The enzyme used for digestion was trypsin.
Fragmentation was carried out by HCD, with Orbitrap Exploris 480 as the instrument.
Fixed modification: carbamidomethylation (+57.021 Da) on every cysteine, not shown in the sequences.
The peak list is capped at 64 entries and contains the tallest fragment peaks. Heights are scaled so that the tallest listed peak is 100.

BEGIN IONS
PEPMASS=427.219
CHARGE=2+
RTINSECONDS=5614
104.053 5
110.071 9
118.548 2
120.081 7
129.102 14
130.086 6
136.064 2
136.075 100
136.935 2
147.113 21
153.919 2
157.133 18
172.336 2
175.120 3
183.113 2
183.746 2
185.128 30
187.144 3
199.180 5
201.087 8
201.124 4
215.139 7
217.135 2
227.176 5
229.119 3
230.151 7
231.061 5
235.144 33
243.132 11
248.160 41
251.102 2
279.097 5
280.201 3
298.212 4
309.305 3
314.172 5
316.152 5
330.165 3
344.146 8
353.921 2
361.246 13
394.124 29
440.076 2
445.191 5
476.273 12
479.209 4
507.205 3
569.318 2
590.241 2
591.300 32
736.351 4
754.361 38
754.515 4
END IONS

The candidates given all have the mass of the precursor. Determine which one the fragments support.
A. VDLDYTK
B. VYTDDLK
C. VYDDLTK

Choice C (VYDDLTK). Series b and y, matched ions: 3 for A, 4 for B and 6 for C.

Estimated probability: 99%
Assigned peaks: 129.10: y1-H2O, 130.09: y1-NH3, 136.08: imm. Y, 147.11: y1, 187.14: int(LT-CO), 201.12: int(DL-CO), 215.14: int(LT), 229.12: int(DL), 230.15: y2-H2O, 231.06: int(DD), 235.14: a2, 248.16: y2, 251.10: int(YD-CO), 279.10: int(YD), 330.17: int(DLT), 344.15: int(DDL), 361.25: y3, 394.12: int(YDD), 445.19: int(DDLT), 476.27: y4, 507.21: int(YDDL), 591.30: y5, 736.35: y6-H2O, 754.36: y6